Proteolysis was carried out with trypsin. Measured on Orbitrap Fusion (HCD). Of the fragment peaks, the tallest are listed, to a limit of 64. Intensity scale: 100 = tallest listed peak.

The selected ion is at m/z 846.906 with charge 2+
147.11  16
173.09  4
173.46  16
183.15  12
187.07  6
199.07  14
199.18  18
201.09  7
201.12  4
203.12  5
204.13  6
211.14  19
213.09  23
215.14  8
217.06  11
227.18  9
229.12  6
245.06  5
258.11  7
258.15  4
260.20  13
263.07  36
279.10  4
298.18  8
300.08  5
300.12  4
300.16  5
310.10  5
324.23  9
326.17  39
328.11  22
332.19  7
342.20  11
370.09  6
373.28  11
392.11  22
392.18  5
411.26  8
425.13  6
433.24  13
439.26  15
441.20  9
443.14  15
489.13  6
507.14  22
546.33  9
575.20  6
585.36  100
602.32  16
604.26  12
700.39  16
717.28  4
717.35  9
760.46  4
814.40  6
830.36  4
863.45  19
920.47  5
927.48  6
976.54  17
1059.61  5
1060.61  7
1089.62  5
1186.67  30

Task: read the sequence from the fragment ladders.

The precursor at m/z 846.906, charge 2+, has a neutral mass of 1691.797 Da.

The y series is read from the C-terminus and starts from water plus a proton (19.018):
y1 147.11: +128.09 = K
y2 260.20: +113.09 = L/I
y3 373.28: +113.08 = L/I
y5 585.36: +212.08 = a gap that fits D + P (order open)
y6 700.39: +115.03 = D
y7 863.45: +163.06 = Y
y8 976.54: +113.09 = L/I
y9 1089.62: +113.08 = L/I
y10 1186.67: +97.05 = P
Between the last y ion and the whole peptide (MH+): 506.13 = a gap, left open

We read the b series from the N-terminus, starting from a proton (1.007):
b2 263.07: +262.06 = a gap that fits D + M(+15.99), or M + M (order open)
b3 392.11: +129.04 = E
b4 507.14: +115.03 = D
b6 717.28: +210.14 = a gap that fits L/I + P (order open)
b7 830.36: +113.08 = L/I

From these steps alone: [gap 262.06]EDPLLYD[gap 212.08]LLK. Read L as L or I.

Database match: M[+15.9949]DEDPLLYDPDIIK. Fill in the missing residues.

- M[+15.9949]D: calculated 262.062, observed 262.06
- PD: calculated 212.080, observed 212.08
Calculated mass 1691.796 Da; observed 1691.797 Da.

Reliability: confident
Interpreted peaks: y1+ at 147.11; internal PL-CO at 183.15; b2-CH4SO+ at 199.07; internal LL-CO at 199.18; internal DI-CO at 201.12; internal PL at 211.14; internal DP at 213.09; internal LL at 227.18; internal DI at 229.12; b2-H2O+ at 245.06; y2+ at 260.20; b2+ at 263.07; internal YD at 279.10; internal PLL at 324.23; internal DPL at 326.17; b3-CH4SO+ at 328.11; internal DII at 342.20; y3+ at 373.28; b3+ at 392.11; internal LYD at 392.18; internal DPLL at 439.26; internal DPDI at 441.20; b4-CH4SO+ at 443.14; b4-H2O+ at 489.13; b4+ at 507.14; y5+ at 585.36; internal PLLYD at 602.32; y6+ at 700.39; b6+ at 717.28; b7+ at 830.36; y7+ at 863.45; y8+ at 976.54; y9+ at 1089.62; y10+ at 1186.67